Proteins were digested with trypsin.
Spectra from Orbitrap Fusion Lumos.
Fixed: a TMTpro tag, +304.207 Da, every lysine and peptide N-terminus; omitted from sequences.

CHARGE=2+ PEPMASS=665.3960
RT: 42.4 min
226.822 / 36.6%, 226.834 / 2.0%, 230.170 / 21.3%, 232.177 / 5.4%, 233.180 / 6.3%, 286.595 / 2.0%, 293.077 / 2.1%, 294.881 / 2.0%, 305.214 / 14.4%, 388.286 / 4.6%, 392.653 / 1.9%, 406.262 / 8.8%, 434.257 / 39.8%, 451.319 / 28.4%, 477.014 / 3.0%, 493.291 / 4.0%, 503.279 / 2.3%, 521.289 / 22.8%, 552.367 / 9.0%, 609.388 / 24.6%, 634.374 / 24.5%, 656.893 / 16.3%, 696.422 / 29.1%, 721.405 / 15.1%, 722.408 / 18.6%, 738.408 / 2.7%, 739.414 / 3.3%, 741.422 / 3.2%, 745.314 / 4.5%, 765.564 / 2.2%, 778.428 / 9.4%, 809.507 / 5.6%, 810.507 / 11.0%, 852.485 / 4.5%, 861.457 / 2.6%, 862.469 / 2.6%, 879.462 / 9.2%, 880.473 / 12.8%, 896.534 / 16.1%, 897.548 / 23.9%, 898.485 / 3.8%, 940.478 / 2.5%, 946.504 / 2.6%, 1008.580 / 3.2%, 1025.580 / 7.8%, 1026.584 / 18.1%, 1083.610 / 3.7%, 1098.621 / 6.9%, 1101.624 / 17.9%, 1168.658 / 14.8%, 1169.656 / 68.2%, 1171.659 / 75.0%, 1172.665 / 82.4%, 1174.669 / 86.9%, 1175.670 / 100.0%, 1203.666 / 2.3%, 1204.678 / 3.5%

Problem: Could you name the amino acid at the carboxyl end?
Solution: Lysine, written K.

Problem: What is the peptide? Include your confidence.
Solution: {"ESLSGTK": 0.99}

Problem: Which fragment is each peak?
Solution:
305.214	cleaved tag
406.262	a1
434.257	b1
451.319	y1
493.291	a2
503.279	b2-H2O
521.289	b2
552.367	y2
609.388	y3
634.374	b3
696.422	y4
721.405	b4
778.428	b5
809.507	y5
861.457	b6-H2O
896.534	y6